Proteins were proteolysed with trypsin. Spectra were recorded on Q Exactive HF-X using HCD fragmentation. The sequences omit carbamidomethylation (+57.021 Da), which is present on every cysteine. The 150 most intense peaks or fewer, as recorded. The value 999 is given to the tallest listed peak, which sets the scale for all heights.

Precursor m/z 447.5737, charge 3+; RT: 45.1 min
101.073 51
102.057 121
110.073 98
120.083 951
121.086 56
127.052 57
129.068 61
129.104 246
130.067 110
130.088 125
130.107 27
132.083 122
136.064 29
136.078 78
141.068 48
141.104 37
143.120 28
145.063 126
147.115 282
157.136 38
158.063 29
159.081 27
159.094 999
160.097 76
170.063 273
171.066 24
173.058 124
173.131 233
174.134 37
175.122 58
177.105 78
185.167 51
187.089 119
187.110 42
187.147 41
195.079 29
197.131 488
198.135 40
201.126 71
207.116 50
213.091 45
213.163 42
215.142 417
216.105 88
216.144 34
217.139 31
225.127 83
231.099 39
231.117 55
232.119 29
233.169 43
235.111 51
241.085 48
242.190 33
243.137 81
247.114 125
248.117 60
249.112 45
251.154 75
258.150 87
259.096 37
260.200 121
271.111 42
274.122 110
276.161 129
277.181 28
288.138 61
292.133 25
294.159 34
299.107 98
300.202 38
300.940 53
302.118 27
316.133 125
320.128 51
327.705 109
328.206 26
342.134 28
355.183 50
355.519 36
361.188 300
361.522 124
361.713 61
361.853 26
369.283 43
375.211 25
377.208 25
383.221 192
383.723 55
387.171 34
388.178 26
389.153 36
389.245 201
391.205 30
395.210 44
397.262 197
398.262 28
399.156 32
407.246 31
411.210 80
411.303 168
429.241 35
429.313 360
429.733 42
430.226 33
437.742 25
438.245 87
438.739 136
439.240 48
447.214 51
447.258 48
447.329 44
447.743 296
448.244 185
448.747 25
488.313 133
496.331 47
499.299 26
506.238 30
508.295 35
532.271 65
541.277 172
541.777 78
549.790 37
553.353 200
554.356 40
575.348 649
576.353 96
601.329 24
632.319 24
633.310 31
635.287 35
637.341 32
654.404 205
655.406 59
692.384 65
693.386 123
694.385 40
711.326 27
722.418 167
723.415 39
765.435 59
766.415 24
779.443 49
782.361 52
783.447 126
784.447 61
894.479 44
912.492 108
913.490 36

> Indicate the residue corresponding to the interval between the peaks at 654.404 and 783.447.
Gap: 129.043 | Match: glutamate (E) | Residue mass: 129.043

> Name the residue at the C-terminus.
It is lysine (K).

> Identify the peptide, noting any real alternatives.
ELWEETGVHLK (high, 99%)

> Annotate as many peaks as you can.
a1 102.057, Imm-H 110.073, y1-H2O 129.104, y1-NH3 130.088, y1-H2O iso1 130.107, y1 147.115, Imm-W 159.094, Imm-W iso1 160.097, a2 215.142, a2 iso1 216.144, b2-H2O 225.127, y2-H2O 242.190, b2 243.137, int TGV 258.150, y2 260.200, y5^2 277.181, int GVH 294.159, y6^2 327.705, y6^2 iso1 328.206, y7-H2O^2 383.221, y7-H2O^2 iso1 383.723, int TGVH 395.210, y3 397.262, y3 iso1 398.262, int GVHL 407.246, b3-H2O 411.210, y4 496.331, y9-NH3^2 541.277, y9-NH3^2 iso1 541.777, y9^2 549.790, y5 553.353, y5 iso1 554.356, y6 654.404, y6 iso1 655.406, y7-H2O 765.435, y7-NH3 766.415, y7 783.447, y7 iso1 784.447, y8-H2O 894.479, y8 912.492, y8 iso1 913.490

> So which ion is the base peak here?
The peak at m/z 159.094 belongs to Imm-W, i.e. the immonium ion of tryptophan.

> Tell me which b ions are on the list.
b2.